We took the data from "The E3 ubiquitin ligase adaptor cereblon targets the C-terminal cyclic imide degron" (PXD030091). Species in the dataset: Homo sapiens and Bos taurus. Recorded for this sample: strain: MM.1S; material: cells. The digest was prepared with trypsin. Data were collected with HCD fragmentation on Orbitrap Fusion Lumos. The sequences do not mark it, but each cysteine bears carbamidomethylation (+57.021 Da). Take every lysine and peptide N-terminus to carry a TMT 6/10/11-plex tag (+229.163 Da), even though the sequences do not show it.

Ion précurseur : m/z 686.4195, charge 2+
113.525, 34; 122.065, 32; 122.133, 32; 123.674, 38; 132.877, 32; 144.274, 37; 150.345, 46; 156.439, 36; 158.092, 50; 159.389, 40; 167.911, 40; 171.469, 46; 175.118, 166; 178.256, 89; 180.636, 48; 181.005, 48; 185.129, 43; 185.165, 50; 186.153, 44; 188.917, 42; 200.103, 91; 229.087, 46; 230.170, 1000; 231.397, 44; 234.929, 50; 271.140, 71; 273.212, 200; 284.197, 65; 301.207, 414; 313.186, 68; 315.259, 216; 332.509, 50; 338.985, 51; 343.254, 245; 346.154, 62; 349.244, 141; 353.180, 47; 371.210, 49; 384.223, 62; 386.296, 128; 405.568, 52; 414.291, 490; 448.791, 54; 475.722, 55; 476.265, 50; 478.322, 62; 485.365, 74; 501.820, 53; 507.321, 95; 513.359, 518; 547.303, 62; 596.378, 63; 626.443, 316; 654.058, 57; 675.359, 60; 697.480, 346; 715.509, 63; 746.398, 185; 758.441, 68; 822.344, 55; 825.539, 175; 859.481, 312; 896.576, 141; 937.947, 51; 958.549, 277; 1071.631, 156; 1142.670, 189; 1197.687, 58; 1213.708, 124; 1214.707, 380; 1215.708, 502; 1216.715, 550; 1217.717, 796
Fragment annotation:
175.118 → y1 +R
476.265 → y4 +LGM
547.303 → y5 +A
675.359 → y6 +Q
746.398 → y7 +A
859.481 → y8 +I
958.549 → y9 +V
1071.631 → y10 +L
301.207 → b1 +A
414.291 → b2 +L
513.359 → b3 +V
626.443 → b4 +I
697.480 → b5 +A
825.539 → b6 +Q
896.576 → b7 +A
158.092 → y1-17
346.154 → y3-17
273.212 → a1
386.296 → a2
485.365 → a3
185.129 → internal IA
200.103 → internal AQ
271.140 → internal AQA
284.197 → internal VIA
313.186 → internal IAQ
384.223 → internal IAQA
230.170 → tag ion
Best candidate: ALVIAQALGMR 99%
PTMs: only the fixed ones
Molecular formula: C58[13C]4H111N16[15N]O15S
Monoisotopic mass: 1370.8271 Da
Precursor error: -1.9 ppm
Intensity explained: 53%
Backbone bonds with an ion: 8 of 10
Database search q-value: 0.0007
Organism: Homo sapiens
Measured neutral mass: 1370.824 Da
Stretches of unproven order: L8-M10